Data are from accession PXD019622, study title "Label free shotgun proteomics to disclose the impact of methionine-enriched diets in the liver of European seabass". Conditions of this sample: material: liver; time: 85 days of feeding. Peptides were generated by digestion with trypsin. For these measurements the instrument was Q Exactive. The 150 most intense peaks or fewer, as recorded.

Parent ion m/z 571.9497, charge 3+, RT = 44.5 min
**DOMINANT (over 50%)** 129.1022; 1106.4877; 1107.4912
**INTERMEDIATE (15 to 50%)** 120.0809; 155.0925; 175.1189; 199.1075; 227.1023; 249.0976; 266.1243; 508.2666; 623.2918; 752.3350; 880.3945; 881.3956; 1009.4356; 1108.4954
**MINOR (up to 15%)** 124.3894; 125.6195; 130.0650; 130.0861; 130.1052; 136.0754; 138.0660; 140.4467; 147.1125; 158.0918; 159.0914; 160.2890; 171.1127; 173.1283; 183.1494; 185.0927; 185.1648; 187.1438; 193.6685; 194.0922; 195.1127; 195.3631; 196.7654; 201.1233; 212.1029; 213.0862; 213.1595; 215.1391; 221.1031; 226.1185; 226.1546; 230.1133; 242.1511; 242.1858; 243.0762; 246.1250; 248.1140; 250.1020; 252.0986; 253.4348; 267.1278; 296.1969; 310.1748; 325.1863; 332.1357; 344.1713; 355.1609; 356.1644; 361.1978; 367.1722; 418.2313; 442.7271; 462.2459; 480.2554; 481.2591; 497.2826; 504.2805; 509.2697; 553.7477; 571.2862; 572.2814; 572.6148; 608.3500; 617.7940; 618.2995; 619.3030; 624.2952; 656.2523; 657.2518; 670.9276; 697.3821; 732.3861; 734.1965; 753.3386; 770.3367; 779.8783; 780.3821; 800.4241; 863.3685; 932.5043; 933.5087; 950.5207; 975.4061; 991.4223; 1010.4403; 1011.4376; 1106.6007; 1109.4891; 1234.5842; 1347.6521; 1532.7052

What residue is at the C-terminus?
Arginine, i.e. R.

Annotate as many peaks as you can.
175.12 y1 +R, 361.20 y2 +W, 508.27 y3 +F, 623.29 y4 +D, 752.34 y5 +E, 880.39 y6 +Q, 1009.44 y7 +E, 1106.49 y8 +P, 553.75 y8++, 1234.58 y9 +K, 617.79 y9++, 266.12 b2 +HQ, 367.17 b3 +T, 480.26 b4 +L, 608.35 b5 +K, 158.09 y1-NH3, 344.17 y2-NH3, 246.13 y3-NH3++, 863.37 y6-NH3, 991.42 y7-H2O, 779.88 y12-H2O++, 780.38 y12-NH3++, 248.11 b2-H2O, 249.10 b2-NH3, 462.25 b4-H2O, 187.14 TL-CO internal, 199.11 PE-CO internal, 212.10 QT-H2O internal, 215.14 TL internal, 226.15 KP internal, 227.10 PE internal, 230.11 QT internal, 242.19 LK internal, 355.16 PEQ internal, 120.08 immonium F, 159.09 immonium W, 250.10 b2-NH3 M+1, 267.13 b2 M+1, 356.16 PEQ internal M+1, 481.26 b4 M+1, 509.27 y3 M+1, 618.30 y9++ M+1, 624.30 y4 M+1, 753.34 y5 M+1, 881.40 y6 M+1, 1010.44 y7 M+1, 1011.44 y7 M+2, 1107.49 y8 M+1, 1108.50 y8 M+2, 1109.49 y8 M+3

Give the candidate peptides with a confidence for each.
HQTLKPEQEDFWR (0.99)

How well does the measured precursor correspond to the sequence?
The expected m/z is 571.9496, making the error +0.1 ppm.